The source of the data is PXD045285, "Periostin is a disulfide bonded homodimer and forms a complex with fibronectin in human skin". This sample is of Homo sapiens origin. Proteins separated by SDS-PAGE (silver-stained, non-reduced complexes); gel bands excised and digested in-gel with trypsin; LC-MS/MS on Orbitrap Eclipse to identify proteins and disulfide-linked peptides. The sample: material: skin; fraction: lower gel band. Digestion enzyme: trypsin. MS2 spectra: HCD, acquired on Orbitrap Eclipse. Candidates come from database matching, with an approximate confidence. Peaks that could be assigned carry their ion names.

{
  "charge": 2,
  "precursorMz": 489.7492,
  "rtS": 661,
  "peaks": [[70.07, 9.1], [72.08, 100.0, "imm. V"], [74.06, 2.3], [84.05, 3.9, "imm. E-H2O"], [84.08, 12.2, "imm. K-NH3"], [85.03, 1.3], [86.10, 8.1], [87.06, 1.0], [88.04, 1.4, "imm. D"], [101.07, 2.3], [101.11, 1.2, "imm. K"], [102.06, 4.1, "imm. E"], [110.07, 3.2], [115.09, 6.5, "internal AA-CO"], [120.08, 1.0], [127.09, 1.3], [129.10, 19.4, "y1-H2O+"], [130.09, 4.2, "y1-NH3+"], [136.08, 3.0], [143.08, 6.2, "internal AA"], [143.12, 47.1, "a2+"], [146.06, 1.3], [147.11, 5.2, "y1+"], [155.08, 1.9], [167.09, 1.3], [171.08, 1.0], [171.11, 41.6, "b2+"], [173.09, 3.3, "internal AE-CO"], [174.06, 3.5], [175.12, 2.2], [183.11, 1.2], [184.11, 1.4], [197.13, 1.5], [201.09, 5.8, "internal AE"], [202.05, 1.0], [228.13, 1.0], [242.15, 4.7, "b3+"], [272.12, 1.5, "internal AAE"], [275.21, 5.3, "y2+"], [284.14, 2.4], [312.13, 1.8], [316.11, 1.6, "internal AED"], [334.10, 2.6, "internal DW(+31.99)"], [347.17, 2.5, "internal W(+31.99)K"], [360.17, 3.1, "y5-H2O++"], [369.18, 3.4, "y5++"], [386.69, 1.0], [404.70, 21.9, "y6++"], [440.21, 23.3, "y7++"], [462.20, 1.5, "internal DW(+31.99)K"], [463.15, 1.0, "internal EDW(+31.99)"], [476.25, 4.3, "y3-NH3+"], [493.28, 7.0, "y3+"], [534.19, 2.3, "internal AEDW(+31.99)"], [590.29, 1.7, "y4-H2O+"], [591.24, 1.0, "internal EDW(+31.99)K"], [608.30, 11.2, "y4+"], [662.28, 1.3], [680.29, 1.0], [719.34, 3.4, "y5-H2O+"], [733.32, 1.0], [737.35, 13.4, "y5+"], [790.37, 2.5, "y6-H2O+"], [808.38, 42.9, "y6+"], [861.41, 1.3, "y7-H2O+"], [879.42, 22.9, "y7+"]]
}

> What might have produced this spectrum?
1. VAAEDW(+31.99)KK - 0.90

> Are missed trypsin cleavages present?
1 (after K7).